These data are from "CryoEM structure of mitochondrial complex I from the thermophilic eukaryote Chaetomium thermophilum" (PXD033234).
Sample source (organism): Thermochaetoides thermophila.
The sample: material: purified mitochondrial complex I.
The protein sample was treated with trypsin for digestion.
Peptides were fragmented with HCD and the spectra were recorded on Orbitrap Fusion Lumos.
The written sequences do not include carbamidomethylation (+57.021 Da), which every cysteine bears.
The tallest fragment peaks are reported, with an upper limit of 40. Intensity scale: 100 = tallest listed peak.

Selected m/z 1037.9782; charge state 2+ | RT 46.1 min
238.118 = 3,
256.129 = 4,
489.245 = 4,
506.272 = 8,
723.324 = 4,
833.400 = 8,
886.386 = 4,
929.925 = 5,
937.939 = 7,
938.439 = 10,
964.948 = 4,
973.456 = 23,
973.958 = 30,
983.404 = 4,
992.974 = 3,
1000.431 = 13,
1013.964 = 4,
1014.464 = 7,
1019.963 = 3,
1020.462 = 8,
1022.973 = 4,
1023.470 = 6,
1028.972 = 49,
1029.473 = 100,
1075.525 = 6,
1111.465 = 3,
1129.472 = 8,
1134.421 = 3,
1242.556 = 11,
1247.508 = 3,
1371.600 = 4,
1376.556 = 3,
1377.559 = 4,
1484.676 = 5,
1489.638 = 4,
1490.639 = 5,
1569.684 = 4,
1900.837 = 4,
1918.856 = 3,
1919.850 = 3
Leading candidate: no reliable match